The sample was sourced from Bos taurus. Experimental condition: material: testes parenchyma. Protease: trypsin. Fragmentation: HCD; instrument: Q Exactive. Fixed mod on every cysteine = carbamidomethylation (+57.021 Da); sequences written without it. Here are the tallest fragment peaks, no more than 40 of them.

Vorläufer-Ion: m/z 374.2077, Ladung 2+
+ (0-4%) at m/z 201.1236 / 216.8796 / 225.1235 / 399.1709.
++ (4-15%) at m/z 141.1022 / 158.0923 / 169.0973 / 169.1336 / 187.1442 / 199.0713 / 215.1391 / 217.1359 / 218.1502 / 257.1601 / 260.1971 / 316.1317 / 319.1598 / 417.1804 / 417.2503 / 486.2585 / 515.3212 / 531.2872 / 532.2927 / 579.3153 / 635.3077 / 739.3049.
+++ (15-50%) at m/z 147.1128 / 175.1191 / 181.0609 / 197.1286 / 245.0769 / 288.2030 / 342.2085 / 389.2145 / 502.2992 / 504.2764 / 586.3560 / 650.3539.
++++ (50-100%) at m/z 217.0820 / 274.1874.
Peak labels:
m/z 147.1128: y1
m/z 201.1236: y2-NH3
m/z 218.1502: y2
m/z 399.1709: b4-H2O
m/z 417.1804: b4
Possible sequences:
- DMIGIAK - tentative, 60%
Precursor neutral mass: 746.401 Da